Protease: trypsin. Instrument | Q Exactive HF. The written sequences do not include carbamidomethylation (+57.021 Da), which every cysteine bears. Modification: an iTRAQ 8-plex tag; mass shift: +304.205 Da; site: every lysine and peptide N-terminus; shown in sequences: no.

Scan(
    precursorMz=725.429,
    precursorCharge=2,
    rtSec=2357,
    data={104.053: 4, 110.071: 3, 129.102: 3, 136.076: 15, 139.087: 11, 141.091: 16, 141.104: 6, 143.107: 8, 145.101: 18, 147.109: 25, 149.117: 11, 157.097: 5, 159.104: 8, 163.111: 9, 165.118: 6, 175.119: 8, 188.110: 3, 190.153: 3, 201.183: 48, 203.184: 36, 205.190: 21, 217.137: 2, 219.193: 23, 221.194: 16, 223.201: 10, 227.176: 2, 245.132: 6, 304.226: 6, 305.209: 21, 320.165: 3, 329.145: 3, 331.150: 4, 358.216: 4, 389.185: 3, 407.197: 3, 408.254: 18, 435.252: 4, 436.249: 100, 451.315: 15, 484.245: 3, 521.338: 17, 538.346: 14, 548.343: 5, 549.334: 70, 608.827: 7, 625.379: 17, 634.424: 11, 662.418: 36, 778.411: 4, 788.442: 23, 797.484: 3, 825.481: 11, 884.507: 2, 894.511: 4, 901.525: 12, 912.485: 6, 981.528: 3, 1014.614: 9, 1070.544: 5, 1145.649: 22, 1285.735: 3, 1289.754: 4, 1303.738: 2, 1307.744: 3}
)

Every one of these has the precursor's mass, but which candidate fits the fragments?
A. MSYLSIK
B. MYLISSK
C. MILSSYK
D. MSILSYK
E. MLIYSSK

Candidate E. b and y ion matches: 3 for A, 6 for B, 7 for C, 3 for D and 10 for E.

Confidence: 0.95
Peak identities: 451.315 = y1; 538.346 = y2; 625.379 = y3; 788.442 = y4; 901.525 = y5; 1014.614 = y6; 436.249 = b1; 549.334 = b2; 662.418 = b3; 825.481 = b4; 884.507 = y5-NH3; 981.528 = b6-H2O; 408.254 = a1; 521.338 = a2; 634.424 = a3; 797.484 = a4; 227.176 = int LI; 104.053 = immonium M; 136.076 = immonium Y; 305.209 = whole tag